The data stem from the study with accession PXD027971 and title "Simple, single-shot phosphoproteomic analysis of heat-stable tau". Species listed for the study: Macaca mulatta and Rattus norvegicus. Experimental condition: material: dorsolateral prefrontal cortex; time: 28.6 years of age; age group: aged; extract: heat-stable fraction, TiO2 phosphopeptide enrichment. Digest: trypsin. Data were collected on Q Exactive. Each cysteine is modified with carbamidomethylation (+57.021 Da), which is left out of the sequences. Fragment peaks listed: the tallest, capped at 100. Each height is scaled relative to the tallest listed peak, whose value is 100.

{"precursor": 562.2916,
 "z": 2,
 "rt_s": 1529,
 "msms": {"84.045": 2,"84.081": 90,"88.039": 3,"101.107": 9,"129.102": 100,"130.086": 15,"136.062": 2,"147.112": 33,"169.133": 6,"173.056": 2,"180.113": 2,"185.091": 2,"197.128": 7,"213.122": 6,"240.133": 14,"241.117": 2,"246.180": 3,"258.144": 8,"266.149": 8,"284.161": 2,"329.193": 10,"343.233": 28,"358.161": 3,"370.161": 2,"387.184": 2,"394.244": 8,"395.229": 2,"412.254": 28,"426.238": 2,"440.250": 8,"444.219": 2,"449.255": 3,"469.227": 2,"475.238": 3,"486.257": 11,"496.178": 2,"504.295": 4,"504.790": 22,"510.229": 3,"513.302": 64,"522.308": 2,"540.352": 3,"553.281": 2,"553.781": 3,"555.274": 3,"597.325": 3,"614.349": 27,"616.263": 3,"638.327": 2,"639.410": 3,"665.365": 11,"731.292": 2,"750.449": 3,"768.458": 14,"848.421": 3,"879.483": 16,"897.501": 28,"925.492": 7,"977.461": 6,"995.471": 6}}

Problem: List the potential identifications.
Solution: KEEVKS[+79.9663]PVK
Posterior probability: 0.99

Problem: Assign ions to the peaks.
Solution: y1 (147.112), y2 (246.180), y3 (343.233), y4 (510.229), y5 (638.327), y8 (995.471), b2 (258.144), b3 (387.184), b4 (486.257), b5 (614.349), b8 (977.461), y1-18 (129.102), y1-17 (130.086), y4-98 (412.254), y5-98 (540.352), y6-98 (639.410), y7-98 (768.458), y7-18 (848.421), y8-98 (897.501), y8-98(2+) (449.255), b2-18 (240.133), b2-17 (241.117), b3-17 (370.161), b4-17 (469.227), b5-17 (597.325), b8-98 (879.483), b8-98(2+) (440.250), a1 (101.107), precursor-98(2+) (513.302), precursor-18(2+) (553.281), precursor-17(2+) (553.781), int PV-28 (169.133), int PV (197.128), int EEV (358.161), E-18 immonium (84.045), K-17 immonium (84.081)

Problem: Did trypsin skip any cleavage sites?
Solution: It contains 2, located after K1 and K5.

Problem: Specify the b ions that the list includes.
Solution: b2, b3, b4, b5 and b8.

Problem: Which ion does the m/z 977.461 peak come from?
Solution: Identity of m/z 977.461: b8 - the first 8 residues (KEEVKSPV), charge 1+.

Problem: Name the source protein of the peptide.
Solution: Neurofilament heavy polypeptide (NEFH, A0A5F7ZGF5, Macaca mulatta), residues 814 to 822 (not unique: other genes encoding it, 1).